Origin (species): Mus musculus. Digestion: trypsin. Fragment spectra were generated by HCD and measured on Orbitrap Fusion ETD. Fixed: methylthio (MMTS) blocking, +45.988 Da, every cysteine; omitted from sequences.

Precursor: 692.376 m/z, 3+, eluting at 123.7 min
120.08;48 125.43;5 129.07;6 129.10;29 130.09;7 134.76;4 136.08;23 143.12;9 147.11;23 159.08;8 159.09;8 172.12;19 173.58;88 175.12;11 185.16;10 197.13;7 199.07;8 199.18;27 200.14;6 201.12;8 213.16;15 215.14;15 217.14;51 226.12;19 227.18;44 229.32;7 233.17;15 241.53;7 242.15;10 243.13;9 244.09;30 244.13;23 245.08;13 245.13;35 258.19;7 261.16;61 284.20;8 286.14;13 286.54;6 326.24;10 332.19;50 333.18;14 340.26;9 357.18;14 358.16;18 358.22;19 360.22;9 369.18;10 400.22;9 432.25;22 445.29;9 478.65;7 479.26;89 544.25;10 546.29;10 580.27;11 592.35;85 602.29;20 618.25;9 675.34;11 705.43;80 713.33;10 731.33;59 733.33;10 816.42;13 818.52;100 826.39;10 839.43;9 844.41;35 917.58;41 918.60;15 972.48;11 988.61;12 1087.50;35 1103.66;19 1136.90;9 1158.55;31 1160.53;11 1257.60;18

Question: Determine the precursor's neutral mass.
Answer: Applying (m/z − 1.00728) × 3 yields 2074.106 Da.

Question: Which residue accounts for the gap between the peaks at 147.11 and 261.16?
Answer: The interval measures 114.05 and matches asparagine (N), residue mass 114.04.

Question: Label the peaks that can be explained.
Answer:
147.11,y1
261.16,y2
332.19,y3
479.26,y4
592.35,y5
705.43,y6
818.52,y7
917.58,y8
988.61,y9
1103.66,y10
245.13,b2
358.22,b3
602.29,b5
731.33,b6
844.41,b7
972.48,b8
1087.50,b9
1158.55,b10
1257.60,b11
129.10,y1-H2O
130.09,y1-NH3
244.13,y2-NH3
713.33,b6-H2O
217.14,a2
816.42,a7
185.16,internal VL-CO
199.18,internal LL-CO
213.16,internal VL
215.14,internal LE-CO
227.18,internal LL
242.15,internal LQ
243.13,internal LE
244.09,internal QD
245.08,internal ED
284.20,internal AVL
286.14,internal DAV
326.24,internal VLL
340.26,internal LLL
357.18,internal LQD
358.16,internal LED
120.08,immonium F

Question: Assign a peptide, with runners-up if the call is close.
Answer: MLLEDELQDAVLLLFANK (prob. 99%)

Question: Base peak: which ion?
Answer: The peak at m/z 818.52 is y7: the last 7 residues (LLLFANK), charge 1+.

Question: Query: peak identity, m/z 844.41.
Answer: What appears at m/z 844.41 is b7, namely the first 7 residues (MLLEDEL), charge 1+.

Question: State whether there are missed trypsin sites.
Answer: No missed cleavages.

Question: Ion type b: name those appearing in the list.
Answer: b2, b3, b5, b6, b7, b8, b9, b10 and b11.